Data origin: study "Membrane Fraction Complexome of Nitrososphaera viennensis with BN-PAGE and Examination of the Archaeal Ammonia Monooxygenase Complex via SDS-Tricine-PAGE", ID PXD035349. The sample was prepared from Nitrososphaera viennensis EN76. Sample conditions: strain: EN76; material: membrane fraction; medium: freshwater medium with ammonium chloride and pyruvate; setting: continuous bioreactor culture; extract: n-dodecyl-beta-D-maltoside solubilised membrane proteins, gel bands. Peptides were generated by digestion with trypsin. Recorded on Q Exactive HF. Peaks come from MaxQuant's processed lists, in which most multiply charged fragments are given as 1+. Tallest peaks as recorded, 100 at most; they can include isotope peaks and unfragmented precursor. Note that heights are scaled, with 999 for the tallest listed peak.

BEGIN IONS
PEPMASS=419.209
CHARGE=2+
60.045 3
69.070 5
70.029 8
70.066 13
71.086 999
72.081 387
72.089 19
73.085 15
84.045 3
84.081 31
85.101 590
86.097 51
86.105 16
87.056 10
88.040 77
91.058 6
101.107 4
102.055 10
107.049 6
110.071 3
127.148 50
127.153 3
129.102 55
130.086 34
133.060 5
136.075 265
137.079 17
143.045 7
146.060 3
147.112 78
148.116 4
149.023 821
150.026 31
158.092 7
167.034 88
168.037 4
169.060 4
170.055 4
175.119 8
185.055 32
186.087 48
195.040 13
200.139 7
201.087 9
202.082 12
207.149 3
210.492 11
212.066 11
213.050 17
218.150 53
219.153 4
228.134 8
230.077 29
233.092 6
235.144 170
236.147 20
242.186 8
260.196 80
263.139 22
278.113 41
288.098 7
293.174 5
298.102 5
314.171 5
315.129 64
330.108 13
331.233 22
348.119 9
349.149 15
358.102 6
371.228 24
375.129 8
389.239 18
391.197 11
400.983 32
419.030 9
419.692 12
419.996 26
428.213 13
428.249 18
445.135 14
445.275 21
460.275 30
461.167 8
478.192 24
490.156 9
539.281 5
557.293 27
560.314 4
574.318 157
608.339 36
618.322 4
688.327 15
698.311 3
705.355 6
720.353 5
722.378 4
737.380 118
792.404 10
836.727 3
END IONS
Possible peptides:
1. DNYNLAK - very strong
Modifications: none
Formula: C36H56N10O13
Share of listed intensity explained: 17%
Cleavages seen: 6 of 6
Protein's organism: Nitrososphaera viennensis
Stretches of unproven order: none
Matched peaks:
Imm-K-NH3 84.081
Imm-L/I 86.097
Imm-N 87.056
a1 88.040
Imm-K 101.107
y1-H2O 129.102
y1-NH3 130.086
Imm-Y 136.075
Imm-Y isotope 137.079
y1 147.112
y1 isotope 148.116
y2-H2O 200.139
a2 202.082
b2-H2O 212.066
b2-NH3 213.050
y2 218.150
y2 isotope 219.153
b2 230.077
y3 331.233
b3-H2O 375.129
y4-NH3 428.249
y4 445.275
b4-NH3 490.156
y5 608.339
y6-NH3 705.355
y6 722.378